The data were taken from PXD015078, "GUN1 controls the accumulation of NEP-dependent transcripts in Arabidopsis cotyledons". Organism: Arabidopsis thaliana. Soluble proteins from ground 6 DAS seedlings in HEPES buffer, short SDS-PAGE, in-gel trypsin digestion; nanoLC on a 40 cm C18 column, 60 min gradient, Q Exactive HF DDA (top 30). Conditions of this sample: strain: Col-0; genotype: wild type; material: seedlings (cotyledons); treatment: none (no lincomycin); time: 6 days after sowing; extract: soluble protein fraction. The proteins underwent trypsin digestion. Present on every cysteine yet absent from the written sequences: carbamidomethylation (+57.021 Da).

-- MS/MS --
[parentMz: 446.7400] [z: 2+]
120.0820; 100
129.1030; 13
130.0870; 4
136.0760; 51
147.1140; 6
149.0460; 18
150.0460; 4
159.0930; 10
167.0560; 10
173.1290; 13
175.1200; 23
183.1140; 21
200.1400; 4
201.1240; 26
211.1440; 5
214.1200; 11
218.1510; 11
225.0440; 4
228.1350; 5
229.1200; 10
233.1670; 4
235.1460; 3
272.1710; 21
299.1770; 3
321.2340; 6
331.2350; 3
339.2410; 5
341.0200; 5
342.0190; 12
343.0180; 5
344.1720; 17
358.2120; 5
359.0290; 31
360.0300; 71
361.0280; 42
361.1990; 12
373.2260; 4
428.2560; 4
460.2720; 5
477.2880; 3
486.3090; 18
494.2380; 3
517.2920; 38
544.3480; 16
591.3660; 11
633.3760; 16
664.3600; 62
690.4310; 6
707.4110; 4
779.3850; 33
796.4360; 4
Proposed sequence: LDFGVWR, probability 99%
Modified residues: none; Molecular formula: C43H61N11O10; Bond coverage: 6 of 6; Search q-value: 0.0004; Stretches of unproven order: none
Identified fragments:
* 120.0820 = immonium F
* 664.3600 = y(5)
* 517.2920 = y(4)
* 779.3850 = y(6)
* 201.1240 = a(2)
* 175.1200 = y(1)
* 344.1720 = y(2)-NH3
* 361.1990 = y(2)
* 229.1200 = b(2)
* 159.0930 = immonium W
* 460.2720 = y(3)